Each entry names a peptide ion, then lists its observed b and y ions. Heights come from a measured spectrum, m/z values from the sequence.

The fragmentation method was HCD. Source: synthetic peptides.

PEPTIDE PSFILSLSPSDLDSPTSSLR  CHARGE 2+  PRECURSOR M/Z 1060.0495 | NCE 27
1274.622|1.000 <y12>,
1361.654|0.944 <y13>,
445.245|0.548 <b4>,
1561.770|0.451 <y15>,
558.329|0.388 <b5>,
645.361|0.375 <b6>,
845.477|0.351 <b8>,
332.160|0.333 <b3>,
1474.738|0.301 <y14>,
175.119|0.229 <y1>,
747.400|0.218 <y7>,
975.511|0.149 <y9>,
894.473|0.145 <y17^2>,
660.367|0.131 <y6>

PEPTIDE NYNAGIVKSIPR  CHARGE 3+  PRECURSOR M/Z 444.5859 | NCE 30
472.288|1.000 <y4>,
527.822|0.871 <y10^2>,
699.451|0.646 <y6>,
470.801|0.637 <y9^2>,
600.383|0.618 <y5>,
435.282|0.546 <y8^2>,
272.172|0.465 <y2>,
869.557|0.238 <y8>,
609.354|0.231 <y11^2>,
350.229|0.215 <y6^2>,
385.256|0.194 <y3>,
278.114|0.182 <b2>,
300.695|0.163 <y5^2>,
175.119|0.135 <y1>,
812.535|0.104 <y7>,
406.771|0.088 <y7^2>,
940.594|0.070 <y9>

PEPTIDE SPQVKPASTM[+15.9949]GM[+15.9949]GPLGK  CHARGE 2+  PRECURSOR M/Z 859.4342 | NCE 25
1178.554|1.000 <y12>,
412.219|0.621 <b4>,
540.314|0.323 <b5>,
767.392|0.215 <y15^2>,
313.151|0.191 <b3>,
1306.649|0.181 <y13>,
795.436|0.155 <b8>,
653.828|0.091 <y13^2>,
815.918|0.064 <y16^2>,
703.363|0.061 <y14^2>,
471.293|0.053 <y5>,
1405.718|0.052 <y14>,
757.871|0.050 <b15^2>,
708.404|0.044 <b7>,
204.134|0.042 <y2>,
1247.576|0.040 <b12>,
1010.465|0.040 <y10>,
675.349|0.036 <y7>,
637.367|0.028 <b6>,
822.385|0.027 <y8>,
414.271|0.026 <y4>,
923.432|0.025 <y9>,
589.781|0.022 <y12^2>,
1304.597|0.021 <b13>,
185.092|0.021 <b2>,
1043.519|0.018 <b10>,
1514.734|0.017 <b15>

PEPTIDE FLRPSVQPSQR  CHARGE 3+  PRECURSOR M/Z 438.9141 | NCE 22
487.262|1.000 <y4>,
700.414|0.360 <b6>,
414.740|0.335 <b7^2>,
244.135|0.194 <y4^2>,
601.346|0.118 <b5>,
527.791|0.099 <y9^2>,
828.473|0.087 <b7>,
350.711|0.079 <b6^2>,
615.321|0.054 <y5>,
584.333|0.050 <y10^2>,
390.210|0.046 <y3>,
417.261|0.038 <b3>,
261.160|0.029 <b2>,
175.119|0.017 <y1>,
301.176|0.016 <b5^2>,
303.178|0.015 <y2>,
308.164|0.010 <y5^2>,
449.741|0.006 <y8^2>,
463.266|0.005 <b8^2>,
195.608|0.002 <y3^2>,
898.474|0.002 <y8>

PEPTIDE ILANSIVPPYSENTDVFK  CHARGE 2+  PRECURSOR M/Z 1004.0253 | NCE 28
1296.611|1.000 <y11>,
1395.679|0.182 <y12>,
499.287|0.112 <b5>,
648.809|0.094 <y11^2>,
612.372|0.063 <b6>,
227.175|0.062 <b2>,
711.440|0.057 <b7>,
1199.558|0.045 <y10>,
412.255|0.035 <b4>,
939.442|0.032 <y8>,
298.213|0.027 <b3>,
1102.505|0.025 <y9>,
723.367|0.022 <y6>,
1508.763|0.019 <y13>,
294.181|0.018 <y2>,
1595.795|0.017 <y14>,
609.324|0.013 <y5>,
393.250|0.007 <y3>,
852.410|0.007 <y7>,
508.277|0.007 <y4>,
1780.875|0.007 <y16>,
147.113|0.005 <y1>

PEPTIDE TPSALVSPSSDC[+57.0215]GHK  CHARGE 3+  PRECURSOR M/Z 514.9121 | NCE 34
444.187|1.000 <y8^2>,
887.368|0.607 <y8>,
790.315|0.585 <y7>,
147.113|0.520 <y1>,
470.261|0.478 <b5>,
703.283|0.473 <y6>,
974.400|0.324 <y9>,
487.703|0.313 <y9^2>,
501.224|0.311 <y4>,
199.108|0.251 <b2>,
569.329|0.189 <b6>,
656.361|0.158 <b7>,
357.177|0.136 <b4>,
284.172|0.117 <y2>,
616.251|0.113 <y5>,
672.814|0.094 <y13^2>,
286.140|0.073 <b3>

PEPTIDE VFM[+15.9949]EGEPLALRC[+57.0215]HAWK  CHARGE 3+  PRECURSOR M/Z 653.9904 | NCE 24
857.414|1.000 <y14^2>,
857.420|1.000 <y6>,
783.896|0.636 <y13^2>,
719.375|0.448 <y12^2>,
626.343|0.324 <y10^2>,
247.144|0.235 <b2>,
394.180|0.120 <b3>,
930.948|0.117 <y15^2>,
147.113|0.112 <y1>,
429.214|0.100 <y6^2>,
690.864|0.064 <y11^2>,
333.192|0.054 <y2>,
523.222|0.051 <b4>,
814.390|0.033 <b14^2>,
1251.678|0.023 <y10>